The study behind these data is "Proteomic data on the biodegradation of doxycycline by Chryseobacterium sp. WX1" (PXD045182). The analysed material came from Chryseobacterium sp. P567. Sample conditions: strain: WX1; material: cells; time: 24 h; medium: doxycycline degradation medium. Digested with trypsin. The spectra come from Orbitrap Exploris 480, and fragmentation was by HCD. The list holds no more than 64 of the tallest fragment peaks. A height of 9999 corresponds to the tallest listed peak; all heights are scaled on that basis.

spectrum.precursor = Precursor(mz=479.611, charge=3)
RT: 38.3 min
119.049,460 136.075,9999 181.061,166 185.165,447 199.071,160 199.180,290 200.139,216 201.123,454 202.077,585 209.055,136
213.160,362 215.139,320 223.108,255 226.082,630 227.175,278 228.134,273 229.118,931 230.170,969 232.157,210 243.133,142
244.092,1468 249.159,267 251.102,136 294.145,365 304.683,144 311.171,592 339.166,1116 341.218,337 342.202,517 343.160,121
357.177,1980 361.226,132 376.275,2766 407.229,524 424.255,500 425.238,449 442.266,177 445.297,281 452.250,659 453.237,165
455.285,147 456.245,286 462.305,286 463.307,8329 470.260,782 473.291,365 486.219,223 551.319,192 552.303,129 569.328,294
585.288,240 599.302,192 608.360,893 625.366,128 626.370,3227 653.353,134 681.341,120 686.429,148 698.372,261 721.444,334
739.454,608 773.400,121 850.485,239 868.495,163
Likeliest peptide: ENLIVELYSK(tmt)
Confidence: confident, 99%
Modifications: a TMT 6/10/11-plex tag on K10
Molecular formula: C63[13C]4H110N13[15N]O20
Calculated mass: 1435.8125 Da
Intensity explained: 87%
Bonds covered: 8 of 9
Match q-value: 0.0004
Protein match: Small ribosomal subunit protein uS4 (rpsD, A0A411DNE1)
Observed mass: 1435.811 Da
Order taken from the database: E1-N2
Labelled peaks: 136.075 Y immonium, 463.307 y2, 626.370 y3, 376.275 y1, 357.177 b3, 244.092 b2, 339.166 b3-H2O, 230.170 intact tag, 229.118 int VE, 608.360 y3-H2O, 470.260 b4, 452.250 b4-H2O, 226.082 b2-H2O, 739.454 y4, 342.202 int IVE, 201.123 int VE-CO, 185.165 int IV-CO, 213.160 int IV, 341.218 int NLI, 721.444 y4-H2O, 215.139 int EL-CO, 569.328 b5, 199.180 int LI-CO, 445.297 y2-H2O, 227.175 int LI, 228.134 int NL, 698.372 b6, 223.108 int YS-CO, 850.485 y5-H2O, 200.139 int NL-CO, 232.157 y2++, 551.319 b5-H2O, 442.266 a4, 453.237 b4-NH3, 868.495 y5, 455.285 int LIVE, 304.683 y3-H2O++, 243.133 int EL, 251.102 int YS, 361.226 y4-H2O++, 552.303 b5-NH3, 681.341 b6-NH3